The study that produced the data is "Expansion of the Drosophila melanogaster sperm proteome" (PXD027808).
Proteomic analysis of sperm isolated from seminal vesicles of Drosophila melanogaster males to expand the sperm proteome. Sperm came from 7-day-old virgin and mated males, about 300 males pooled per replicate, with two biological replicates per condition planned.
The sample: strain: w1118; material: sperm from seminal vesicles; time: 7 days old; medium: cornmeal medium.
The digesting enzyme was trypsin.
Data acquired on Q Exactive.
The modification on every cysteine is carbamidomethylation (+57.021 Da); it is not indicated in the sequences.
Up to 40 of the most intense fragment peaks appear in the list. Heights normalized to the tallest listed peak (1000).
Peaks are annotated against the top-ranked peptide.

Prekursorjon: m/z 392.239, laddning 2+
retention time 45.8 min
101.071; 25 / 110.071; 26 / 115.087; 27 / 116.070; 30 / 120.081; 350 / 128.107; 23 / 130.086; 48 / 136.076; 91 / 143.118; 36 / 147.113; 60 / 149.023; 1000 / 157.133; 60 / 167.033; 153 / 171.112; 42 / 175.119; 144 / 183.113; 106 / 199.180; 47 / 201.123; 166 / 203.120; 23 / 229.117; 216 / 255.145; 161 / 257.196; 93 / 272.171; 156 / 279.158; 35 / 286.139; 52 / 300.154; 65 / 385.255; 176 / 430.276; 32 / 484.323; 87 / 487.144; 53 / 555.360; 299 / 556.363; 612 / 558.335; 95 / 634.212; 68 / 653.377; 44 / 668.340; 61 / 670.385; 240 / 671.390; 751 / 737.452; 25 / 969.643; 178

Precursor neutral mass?
The calculation (m/z − 1.00728) × 2 returns 782.463 Da.

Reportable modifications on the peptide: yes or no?
No, none.

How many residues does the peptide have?
Residues: 7.

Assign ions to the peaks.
{"175.119": "y1", "272.171": "y2", "385.255": "y3", "484.323": "y4", "555.360": "y5", "670.385": "y6", "229.117": "b2", "300.154": "b3", "255.145": "y2-NH3", "201.123": "a2", "286.139": "internal DAV"}

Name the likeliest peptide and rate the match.
IDAVLPR (secure, 99%)

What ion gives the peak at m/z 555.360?
The signal at m/z 555.360 is annotated y5: the last 5 residues (AVLPR), charge 1+.

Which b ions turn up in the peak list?
b2 and b3.

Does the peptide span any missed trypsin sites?
The peptide contains none.